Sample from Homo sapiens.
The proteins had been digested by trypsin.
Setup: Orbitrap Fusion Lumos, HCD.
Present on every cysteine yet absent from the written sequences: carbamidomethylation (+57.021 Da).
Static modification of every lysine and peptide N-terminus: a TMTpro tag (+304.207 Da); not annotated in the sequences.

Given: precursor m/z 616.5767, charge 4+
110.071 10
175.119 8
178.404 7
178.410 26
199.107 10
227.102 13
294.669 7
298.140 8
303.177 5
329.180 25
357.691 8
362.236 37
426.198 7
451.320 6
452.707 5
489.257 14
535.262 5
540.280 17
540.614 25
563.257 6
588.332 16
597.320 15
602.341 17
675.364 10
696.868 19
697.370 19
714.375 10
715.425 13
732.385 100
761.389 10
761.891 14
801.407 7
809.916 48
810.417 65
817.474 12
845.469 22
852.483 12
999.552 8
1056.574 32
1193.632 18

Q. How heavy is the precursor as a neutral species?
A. 2462.278 Da, where the mass equals 4 times (m/z − 1.00728).

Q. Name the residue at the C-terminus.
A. The residue is arginine (R).

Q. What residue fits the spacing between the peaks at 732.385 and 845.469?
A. They sit 113.084 apart, and that matches leucine or isoleucine (L/I) (residue mass 113.084).

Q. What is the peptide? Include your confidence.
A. GPESGLPEAQHGFHLLWQR (99%)

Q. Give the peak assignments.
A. [(175.119, "y1"), (303.177, "y2"), (489.257, "y3"), (602.341, "y4"), (715.425, "y5"), (852.483, "y6"), (999.552, "y7"), (1056.574, "y8"), (1193.632, "y9"), (597.320, "y9(2+)"), (696.868, "y11(2+)"), (761.389, "y12(2+)"), (809.916, "y13(2+)"), (540.280, "y13(3+)"), (362.236, "b1"), (588.332, "b3"), (675.364, "b4"), (732.385, "b5"), (845.469, "b6"), (801.407, "y13-NH3(2+)"), (714.375, "b5-H2O"), (817.474, "a6"), (199.107, "int. PE-CO"), (227.102, "int. PE"), (298.140, "int. PEA"), (426.198, "int. PEAQ"), (563.257, "int. PEAQH"), (110.071, "immonium H"), (540.614, "y13(3+) 13C"), (697.370, "y11(2+) 13C"), (761.891, "y12(2+) 13C"), (810.417, "y13(2+) 13C")]

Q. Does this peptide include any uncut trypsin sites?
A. No missed cleavages.

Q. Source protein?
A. KICSTOR complex protein kaptin (KPTN, Q9Y664), residues 342 to 360.